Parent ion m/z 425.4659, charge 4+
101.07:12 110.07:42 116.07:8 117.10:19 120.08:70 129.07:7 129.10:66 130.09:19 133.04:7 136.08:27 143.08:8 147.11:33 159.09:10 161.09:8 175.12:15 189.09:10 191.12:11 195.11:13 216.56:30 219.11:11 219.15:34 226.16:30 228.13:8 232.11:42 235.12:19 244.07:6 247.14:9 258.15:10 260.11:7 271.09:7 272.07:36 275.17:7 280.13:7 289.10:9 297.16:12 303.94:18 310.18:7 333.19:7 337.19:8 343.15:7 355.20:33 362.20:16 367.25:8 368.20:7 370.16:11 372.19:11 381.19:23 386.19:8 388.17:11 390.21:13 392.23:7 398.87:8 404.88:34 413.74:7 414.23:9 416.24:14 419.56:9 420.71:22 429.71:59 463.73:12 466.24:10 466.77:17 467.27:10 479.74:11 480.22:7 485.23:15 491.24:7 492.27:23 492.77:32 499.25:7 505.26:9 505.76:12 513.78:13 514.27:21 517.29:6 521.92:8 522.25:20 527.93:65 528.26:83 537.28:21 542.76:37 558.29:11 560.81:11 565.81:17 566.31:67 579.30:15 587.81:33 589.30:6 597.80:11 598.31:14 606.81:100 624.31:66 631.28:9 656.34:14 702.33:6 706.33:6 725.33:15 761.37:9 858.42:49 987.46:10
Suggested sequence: VQC[Carbamidomethyl]VPKEPHSFQSR (0.99)
Formula: C73H115N23O22S | Precursor error: +2.2 ppm | Share of listed intensity explained: 36% | Source protein: MYG1 exonuclease (Myg1, Q9JK81) | Taxon: Mus musculus | Neutral mass: 1697.834 Da | Order not shown by the fragments: V1-Q2, Q12-S13
Peaks accounted for:
y10++: 606.81
immonium F: 120.08
y5+: 624.31
y7++: 429.71
y7+: 858.42
immonium H: 110.07
y10+++: 404.88
internal PKE: 355.20
y6++: 381.19
y7-H2O++: 420.71
y4+: 537.28
y1+: 175.12
y8-H2O++: 485.23
y10-H2O++ isotope: 598.31
y11++: 656.34
y3+: 390.21
immonium Q: 101.07
b3-H2O+: 370.16
y10-H2O++: 597.80
b3+: 388.17
y9++: 558.29
y8+: 987.46
y6+: 761.37
internal PKE-H2O: 337.19
b2+: 228.13
y12+++: 491.24
immonium C(cam): 133.04

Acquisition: The specimen is from Mus musculus. Proteins were cut into peptides with trypsin. Instrument: Q Exactive HF-X, HCD.